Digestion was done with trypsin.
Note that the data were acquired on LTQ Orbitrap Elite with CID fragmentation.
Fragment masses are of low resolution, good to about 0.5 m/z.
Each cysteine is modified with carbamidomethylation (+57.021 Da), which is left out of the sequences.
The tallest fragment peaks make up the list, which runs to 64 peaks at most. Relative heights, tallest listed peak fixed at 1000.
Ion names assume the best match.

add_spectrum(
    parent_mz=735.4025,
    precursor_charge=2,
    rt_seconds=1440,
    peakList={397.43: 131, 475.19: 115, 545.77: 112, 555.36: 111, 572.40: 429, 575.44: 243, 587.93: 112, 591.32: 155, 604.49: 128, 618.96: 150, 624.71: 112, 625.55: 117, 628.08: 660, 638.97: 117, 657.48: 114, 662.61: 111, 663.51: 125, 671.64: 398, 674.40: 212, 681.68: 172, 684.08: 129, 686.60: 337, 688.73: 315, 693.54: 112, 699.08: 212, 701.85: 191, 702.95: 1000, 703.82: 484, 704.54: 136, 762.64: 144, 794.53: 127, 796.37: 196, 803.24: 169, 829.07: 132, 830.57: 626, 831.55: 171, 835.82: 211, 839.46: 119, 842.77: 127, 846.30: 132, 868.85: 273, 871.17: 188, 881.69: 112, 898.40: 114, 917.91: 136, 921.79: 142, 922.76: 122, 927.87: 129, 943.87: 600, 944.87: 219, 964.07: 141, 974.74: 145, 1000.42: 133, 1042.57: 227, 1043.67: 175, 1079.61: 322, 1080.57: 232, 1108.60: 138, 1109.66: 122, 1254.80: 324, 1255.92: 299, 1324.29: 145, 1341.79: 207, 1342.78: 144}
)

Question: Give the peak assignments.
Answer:
  572.40 y5
  628.08 y12^2
  662.61 b13^2 or y13-H2O^2
  671.64 y13^2
  794.53 b8-NH3
  830.57 y8
  831.55 y8 isotope
  1042.57 y10
  1043.67 y10 isotope
  1108.60 b11
  1109.66 b11 isotope
  1254.80 y12
  1255.92 y12 isotope
  1341.79 y13
  1342.78 y13 isotope

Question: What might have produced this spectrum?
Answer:
- KSPDVINGSPISQK (high, 99%)